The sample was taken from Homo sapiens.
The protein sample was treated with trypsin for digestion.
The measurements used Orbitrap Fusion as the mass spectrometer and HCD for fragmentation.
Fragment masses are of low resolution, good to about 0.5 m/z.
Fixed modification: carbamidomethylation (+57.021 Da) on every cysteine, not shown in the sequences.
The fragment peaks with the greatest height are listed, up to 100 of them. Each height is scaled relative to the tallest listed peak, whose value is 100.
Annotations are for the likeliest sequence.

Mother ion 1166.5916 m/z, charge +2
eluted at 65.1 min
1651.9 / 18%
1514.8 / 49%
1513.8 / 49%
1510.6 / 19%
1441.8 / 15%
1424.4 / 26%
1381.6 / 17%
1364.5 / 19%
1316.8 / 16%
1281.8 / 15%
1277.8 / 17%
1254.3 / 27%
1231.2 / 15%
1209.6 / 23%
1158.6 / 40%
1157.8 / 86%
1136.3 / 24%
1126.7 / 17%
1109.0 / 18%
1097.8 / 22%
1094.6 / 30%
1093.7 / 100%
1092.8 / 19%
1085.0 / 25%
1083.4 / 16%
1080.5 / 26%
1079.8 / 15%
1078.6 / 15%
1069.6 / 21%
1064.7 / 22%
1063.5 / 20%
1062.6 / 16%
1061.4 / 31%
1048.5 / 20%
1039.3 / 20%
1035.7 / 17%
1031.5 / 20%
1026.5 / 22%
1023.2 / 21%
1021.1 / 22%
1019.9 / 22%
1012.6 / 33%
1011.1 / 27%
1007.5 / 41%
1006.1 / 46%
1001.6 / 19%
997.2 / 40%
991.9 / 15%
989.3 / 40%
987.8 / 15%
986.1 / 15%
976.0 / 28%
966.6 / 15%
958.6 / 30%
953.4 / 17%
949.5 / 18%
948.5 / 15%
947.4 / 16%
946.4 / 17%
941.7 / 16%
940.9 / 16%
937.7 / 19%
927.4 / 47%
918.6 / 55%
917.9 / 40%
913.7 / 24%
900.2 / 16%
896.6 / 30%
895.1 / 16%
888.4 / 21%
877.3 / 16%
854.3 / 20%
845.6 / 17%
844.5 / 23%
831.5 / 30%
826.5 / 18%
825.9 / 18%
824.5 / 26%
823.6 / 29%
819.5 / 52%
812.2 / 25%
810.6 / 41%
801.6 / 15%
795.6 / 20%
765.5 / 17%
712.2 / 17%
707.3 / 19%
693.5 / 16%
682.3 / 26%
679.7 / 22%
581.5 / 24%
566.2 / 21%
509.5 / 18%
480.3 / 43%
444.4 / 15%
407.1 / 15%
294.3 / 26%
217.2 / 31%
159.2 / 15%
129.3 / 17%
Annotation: {"1157.8": "p-18^2", "819.5": "y(6)", "1513.8": "b(13)", "1514.8": "b(13)+i", "480.3": "y(3)", "217.2": "a(2)", "823.6": "b(7)", "682.3": "y(5)", "294.3": "y(2)", "1080.5": "y(8)-17", "581.5": "y(4)", "1209.6": "y(9)-17", "1097.8": "y(8)", "795.6": "a(7)", "159.2": "immonium W"}
Proposed peptides:
1) FPPVLLRPGEEYDHTTWFK 0.99
Modified residues: none; Elemental formula: C112H158N26O29; Mass error: -0.1 ppm; Bonds covered: 7 of 18; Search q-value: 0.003; From protein: Galactose mutarotase (GALM, Q96C23); Protein's organism: Homo sapiens; Observed mass: 2331.169 Da; Stretches of unproven order: F1-R7, P8-E11, Y12-D13, F18-K19